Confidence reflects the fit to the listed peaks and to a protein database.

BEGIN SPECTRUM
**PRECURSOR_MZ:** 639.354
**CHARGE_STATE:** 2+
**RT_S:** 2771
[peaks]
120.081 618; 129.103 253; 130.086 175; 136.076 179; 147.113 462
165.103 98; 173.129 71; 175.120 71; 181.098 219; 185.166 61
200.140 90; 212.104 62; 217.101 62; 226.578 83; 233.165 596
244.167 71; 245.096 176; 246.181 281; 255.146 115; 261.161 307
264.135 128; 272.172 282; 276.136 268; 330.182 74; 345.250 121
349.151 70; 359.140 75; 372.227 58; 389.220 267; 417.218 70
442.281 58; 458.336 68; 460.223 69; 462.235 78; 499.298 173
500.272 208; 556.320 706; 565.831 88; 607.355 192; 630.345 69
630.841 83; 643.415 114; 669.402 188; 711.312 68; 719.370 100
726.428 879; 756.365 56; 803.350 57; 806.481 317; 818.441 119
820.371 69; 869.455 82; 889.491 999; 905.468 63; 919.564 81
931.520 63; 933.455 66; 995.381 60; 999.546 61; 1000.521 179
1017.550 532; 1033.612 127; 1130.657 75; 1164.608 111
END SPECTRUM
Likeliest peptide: no reliable match

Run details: The sample originates from Arabidopsis thaliana. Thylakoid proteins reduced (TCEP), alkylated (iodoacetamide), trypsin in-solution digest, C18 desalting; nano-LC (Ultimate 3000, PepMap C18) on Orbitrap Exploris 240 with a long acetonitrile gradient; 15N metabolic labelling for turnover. The peptides result from digestion with trypsin. Setup: Orbitrap Exploris 240, HCD.